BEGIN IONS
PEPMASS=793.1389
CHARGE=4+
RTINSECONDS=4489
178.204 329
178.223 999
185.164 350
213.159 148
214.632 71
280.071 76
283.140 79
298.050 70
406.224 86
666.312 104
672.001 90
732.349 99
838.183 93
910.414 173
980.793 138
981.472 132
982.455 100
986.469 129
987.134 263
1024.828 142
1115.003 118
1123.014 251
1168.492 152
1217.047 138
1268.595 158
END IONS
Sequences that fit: {"VLGGLGK(+114.04)DAPSLEEVEGHVADGSATEMGTTK": "uncertain"}
Peak labels: 185.164 a2; 1123.014 y22²⁺; 1168.492 y12; 213.159 b2; 986.469 y29³⁺; 666.312 y6; 982.455 y10; 406.224 y4

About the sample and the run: In terms of species, the sample is from Homo sapiens. Sample details: strain: HEK293T; material: cells; genotype: mysterin ATPase mutant (K2426A/K2775A) overexpression; extract: K-ε-GG ubiquitin remnant peptide enrichment. Digest: trypsin. For these measurements the instrument was Orbitrap Fusion Lumos and fragmentation was done by HCD.